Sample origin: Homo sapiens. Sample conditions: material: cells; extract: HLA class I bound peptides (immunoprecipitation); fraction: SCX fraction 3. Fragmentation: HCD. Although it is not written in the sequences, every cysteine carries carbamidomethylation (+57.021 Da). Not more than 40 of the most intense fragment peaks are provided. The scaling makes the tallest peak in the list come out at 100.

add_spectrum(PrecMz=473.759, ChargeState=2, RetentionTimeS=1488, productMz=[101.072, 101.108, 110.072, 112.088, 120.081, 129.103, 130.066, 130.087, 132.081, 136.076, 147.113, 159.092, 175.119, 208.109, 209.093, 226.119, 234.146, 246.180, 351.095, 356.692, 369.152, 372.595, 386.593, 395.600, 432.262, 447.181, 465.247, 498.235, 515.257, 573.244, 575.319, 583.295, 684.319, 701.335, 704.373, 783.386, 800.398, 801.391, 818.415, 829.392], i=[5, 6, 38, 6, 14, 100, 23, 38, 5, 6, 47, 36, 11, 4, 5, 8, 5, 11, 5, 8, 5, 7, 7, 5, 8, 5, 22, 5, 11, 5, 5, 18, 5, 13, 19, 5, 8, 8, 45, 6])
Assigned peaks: y1 147.113, y2 246.180, y3 432.262, y6 704.373, y7 818.415, b5 515.257, b6 701.335, b7 800.398, y1-H2O 129.103, y1-NH3 130.087, y7-NH3 801.391, b2-NH3 226.119, b5-NH3 498.235, b6-NH3 684.319, b7-NH3 783.386, a1 101.108, p-NH3 2+ 465.247, Q immonium 101.072, W immonium 159.092
Best candidate: KNGSQWVK (99%)
Elemental formula: C42H67N13O12 | Monoisotopic mass: 945.5032 Da | Protein's organism: Homo sapiens | Observed mass: 945.503 Da | Order taken from the database: G3-Q5